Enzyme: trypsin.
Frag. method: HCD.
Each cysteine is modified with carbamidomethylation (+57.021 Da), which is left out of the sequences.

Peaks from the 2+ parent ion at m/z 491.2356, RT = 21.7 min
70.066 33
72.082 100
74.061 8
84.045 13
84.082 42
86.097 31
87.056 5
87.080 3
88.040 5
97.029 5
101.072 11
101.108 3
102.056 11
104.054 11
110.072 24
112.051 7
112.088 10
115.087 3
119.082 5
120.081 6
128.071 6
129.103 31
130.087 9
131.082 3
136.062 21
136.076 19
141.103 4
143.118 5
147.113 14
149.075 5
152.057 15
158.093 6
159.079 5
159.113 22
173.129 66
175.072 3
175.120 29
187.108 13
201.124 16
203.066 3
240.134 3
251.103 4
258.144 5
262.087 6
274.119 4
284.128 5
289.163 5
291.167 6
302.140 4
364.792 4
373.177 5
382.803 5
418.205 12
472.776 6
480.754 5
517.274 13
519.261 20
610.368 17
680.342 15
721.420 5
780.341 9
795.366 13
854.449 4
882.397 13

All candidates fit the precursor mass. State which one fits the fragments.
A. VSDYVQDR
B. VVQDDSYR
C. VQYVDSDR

A, that is, VSDYVQDR.

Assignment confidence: firm, 99%
Fragment ions:
72.082: V immonium
84.045: Q-NH3 immonium
88.040: D immonium
101.072: Q immonium
112.088: R-NH3 immonium
136.076: Y immonium
158.093: y1-NH3
159.113: a2
175.120: y1
187.108: b2
284.128: b3-H2O
418.205: y3
517.274: y4
680.342: y5
795.366: y6
882.397: y7